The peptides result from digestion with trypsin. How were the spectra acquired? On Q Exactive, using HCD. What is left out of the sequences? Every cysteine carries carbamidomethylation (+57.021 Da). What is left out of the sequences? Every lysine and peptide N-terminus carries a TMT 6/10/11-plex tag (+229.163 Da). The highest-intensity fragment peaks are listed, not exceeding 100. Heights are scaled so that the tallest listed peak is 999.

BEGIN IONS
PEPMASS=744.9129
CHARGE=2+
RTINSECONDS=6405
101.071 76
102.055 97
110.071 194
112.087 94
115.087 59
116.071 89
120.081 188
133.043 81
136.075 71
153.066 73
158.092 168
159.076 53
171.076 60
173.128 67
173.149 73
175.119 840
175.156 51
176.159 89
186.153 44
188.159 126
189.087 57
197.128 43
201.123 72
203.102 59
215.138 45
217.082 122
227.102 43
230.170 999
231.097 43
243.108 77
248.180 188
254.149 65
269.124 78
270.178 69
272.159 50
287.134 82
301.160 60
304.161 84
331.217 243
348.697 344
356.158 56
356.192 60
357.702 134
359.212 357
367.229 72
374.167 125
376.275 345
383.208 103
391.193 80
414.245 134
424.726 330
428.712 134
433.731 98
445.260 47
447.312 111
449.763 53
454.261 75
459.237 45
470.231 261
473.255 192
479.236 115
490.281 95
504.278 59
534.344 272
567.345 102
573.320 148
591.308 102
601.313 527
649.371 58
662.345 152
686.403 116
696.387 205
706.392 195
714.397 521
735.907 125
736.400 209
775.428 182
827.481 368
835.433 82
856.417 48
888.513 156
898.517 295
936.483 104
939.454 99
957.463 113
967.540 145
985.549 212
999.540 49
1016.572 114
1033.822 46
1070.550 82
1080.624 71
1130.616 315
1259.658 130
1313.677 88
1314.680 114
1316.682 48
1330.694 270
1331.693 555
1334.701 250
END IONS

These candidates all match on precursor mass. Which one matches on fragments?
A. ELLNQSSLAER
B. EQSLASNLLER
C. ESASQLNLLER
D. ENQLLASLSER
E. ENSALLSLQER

D (ENQLLASLSER).

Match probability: 99%
Marked peaks: 230.17 -> intact tag; 175.12 -> y1; 601.31 -> b3; 714.40 -> b4; 827.48 -> b5; 359.21 -> b1; 1130.62 -> y10; 898.52 -> b6; 331.22 -> a1; 985.55 -> b7; 736.40 -> prec-NH3++; 696.39 -> b4-H2O; 473.26 -> b2; 775.43 -> y7; 158.09 -> y1-NH3; 888.51 -> y8; 662.35 -> y6; 573.32 -> a3; 967.54 -> b7-H2O; 735.91 -> prec-H2O++; 374.17 -> y3-NH3; 217.08 -> internal SE; 686.40 -> a4; 1016.57 -> y9; 591.31 -> y5; 102.06 -> E immonium; 112.09 -> R-NH3 immonium; 304.16 -> y2; 287.13 -> y2-NH3; 391.19 -> y3; 243.11 -> internal NQ; 101.07 -> Q immonium; 201.12 -> internal SL; 1080.62 -> b8-H2O; 173.13 -> internal SL-CO; 254.15 -> internal LAS-H2O; 356.19 -> internal NQL; 504.28 -> y4; 189.09 -> internal SE-CO; 159.08 -> internal AS; 272.16 -> internal LAS; 999.54 -> y9-NH3; 445.26 -> a2
Apparently also in the isolation window: HSLECTLILTEGDSAK (3+, m/z 744.73): 376.28 -> y1; 447.31 -> y2; 454.26 -> b2; 534.34 -> y3; 567.35 -> b3; 649.37 -> y4; 706.39 -> y5; 835.43 -> y6; 856.42 -> b5; 936.48 -> y7; 957.46 -> b6; 1070.55 -> b7